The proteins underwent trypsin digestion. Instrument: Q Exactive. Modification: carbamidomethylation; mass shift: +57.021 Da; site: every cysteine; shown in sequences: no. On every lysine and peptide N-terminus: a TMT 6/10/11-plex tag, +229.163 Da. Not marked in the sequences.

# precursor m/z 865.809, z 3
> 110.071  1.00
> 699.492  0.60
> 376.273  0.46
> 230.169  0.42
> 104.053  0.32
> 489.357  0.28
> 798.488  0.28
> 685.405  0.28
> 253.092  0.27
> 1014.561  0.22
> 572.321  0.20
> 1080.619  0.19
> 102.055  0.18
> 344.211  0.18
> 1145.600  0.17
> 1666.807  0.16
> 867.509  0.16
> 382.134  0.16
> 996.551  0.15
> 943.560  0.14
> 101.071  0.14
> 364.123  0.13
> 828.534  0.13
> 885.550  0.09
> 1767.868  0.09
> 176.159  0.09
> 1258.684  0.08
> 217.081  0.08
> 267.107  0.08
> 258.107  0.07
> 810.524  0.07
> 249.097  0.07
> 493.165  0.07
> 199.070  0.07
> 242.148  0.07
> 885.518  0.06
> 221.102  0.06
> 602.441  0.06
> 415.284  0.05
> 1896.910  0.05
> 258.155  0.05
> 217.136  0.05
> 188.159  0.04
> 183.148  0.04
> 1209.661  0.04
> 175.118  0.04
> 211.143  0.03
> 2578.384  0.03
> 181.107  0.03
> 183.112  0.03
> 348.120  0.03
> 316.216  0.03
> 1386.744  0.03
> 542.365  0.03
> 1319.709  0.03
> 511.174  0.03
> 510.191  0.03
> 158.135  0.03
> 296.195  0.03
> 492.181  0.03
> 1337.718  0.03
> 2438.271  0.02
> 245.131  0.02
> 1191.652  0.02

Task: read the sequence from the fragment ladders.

In neutral form, the 3+ precursor at m/z 865.809 has a mass of 2594.405 Da.

y series | from C-terminus | start H2O + H+ (19.018):
y1 376.273: +357.255 = K(+229.16)
y2 489.357: +113.084 = L/I
y3 602.441: +113.084 = L/I
y4 699.492: +97.051 = P
y5 828.534: +129.042 = E
y6 943.560: +115.026 = D
y7 1080.619: +137.059 = H
y8 1209.661: +129.042 = E
y9 1337.718: +128.057 = Q
Step from the final y ion to the whole peptide (MH+): 1257.69 = a gap of unknown composition

The b series goes from the N-terminus, and its starting value is a proton (1.007):
b1 344.211: +343.204 = N with the terminal +229.16
b3 572.321: +228.110 = a gap, perhaps D + L/I, or E + V, or M + P
b4 685.405: +113.084 = L/I
b5 798.488: +113.083 = L/I
b6 885.518: +87.030 = S
b7 1014.561: +129.043 = E
b8 1145.600: +131.039 = M
b9 1258.684: +113.084 = L/I
b10 1386.744: +128.060 = Q
b? 1767.868: +381.124 = a gap of unknown composition
b? 1896.910: +129.042 = E

Putting the steps together: N{228.110}LLSEMLQEHDEPLLK. This is not a full sequence. Read L as L or I.

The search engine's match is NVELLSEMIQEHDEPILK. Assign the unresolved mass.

228.110: VE, 228.111 by calculation
Peptide mass: 2594.403 Da (calculated).

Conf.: very high, 99%
Ions assigned: imm. Q at 101.071, imm. E at 102.055, imm. M at 104.053, imm. H at 110.071, int(PI-CO) at 183.148, int(SE-H2O) at 199.070, int(PI) at 211.143, int(SE) at 217.081, int(MI-CO) at 217.136, intact tag at 230.169, int(IQ) at 242.148, int(MI) at 245.131, int(EH-H2O) at 249.097, int(HD) at 253.092, int(QE) at 258.107, int(EH) at 267.107, a1 at 316.216, b1 at 344.211, int(SEM) at 348.120, int(EHD-H2O) at 364.123, y1 at 376.273, int(EHD) at 382.134, a2 at 415.284, y2 at 489.357, int(QEHD) at 510.191, int(EHDE) at 511.174, b3 at 572.321, y3 at 602.441, b4 at 685.405, y4 at 699.492, b5 at 798.488, y5-H2O at 810.524, y5 at 828.534, b6-H2O at 867.509, b6 at 885.518, y6 at 943.560, b7-H2O at 996.551, b7 at 1014.561, y7 at 1080.619, b8 at 1145.600, y8-H2O at 1191.652, y8 at 1209.661, b9 at 1258.684, y9-H2O at 1319.709, y9 at 1337.718, b10 at 1386.744, b13 at 1767.868, b14 at 1896.910